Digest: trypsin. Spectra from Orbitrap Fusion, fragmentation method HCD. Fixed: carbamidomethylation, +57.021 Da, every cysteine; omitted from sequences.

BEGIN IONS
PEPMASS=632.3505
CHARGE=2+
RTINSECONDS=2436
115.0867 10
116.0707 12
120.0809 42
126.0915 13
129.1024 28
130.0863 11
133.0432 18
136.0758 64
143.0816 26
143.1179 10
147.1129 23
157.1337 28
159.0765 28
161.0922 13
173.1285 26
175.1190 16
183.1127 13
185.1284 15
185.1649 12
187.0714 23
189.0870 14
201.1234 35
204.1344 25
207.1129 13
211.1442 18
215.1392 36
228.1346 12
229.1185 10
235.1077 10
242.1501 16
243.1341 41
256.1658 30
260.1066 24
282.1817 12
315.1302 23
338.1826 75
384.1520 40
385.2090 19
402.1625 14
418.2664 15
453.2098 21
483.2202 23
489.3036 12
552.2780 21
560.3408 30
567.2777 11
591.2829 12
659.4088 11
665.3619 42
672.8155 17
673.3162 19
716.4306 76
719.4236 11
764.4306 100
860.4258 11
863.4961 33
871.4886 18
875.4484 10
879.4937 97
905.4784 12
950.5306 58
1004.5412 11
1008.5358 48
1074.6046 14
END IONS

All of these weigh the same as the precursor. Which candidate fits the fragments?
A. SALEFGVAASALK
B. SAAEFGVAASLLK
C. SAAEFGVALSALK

Answer: A
Matched b and y ions per candidate: 8 for A, 2 for B and 3 for C.

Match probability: 0.99
Annotation:
Imm-F: 120.0809
y1-18: 129.1024
y1-17: 130.0863
y1: 147.1129
b2: 159.0765
y4: 418.2664
y5: 489.3036
y6: 560.3408
y7: 659.4088
y8: 716.4306
y9: 863.4961